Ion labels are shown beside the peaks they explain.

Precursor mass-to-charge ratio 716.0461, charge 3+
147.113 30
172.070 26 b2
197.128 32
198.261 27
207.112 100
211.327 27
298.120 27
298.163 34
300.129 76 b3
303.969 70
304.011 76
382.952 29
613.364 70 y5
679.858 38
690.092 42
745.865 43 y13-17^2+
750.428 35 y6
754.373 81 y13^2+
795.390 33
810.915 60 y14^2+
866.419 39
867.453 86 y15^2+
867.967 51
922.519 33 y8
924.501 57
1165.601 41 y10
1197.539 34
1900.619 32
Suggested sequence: NGQLLIENVNEATHPELVR
Match confidence: 99%
Alternatives: n/a
Modified residues: none | Calculated mass: 2145.1178 Da | Precursor error: -0.6 ppm | Intensity explained: 42% | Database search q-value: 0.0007 | Organism: Danio rerio | Observed mass: 2145.116 Da | Order not fixed by the main ion series: N1-G2, E7-V9, N10-E11, A12-T13, P15-R19

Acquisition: The biological material was derived from Danio rerio. The sample: material: photoreceptor outer segments (retina); genotype: wild type sibling; time: adult, 5 months; extract: sucrose gradient enriched outer segments. Proteins were proteolysed with trypsin. Precursors were fragmented using HCD; instrument: Q Exactive HF.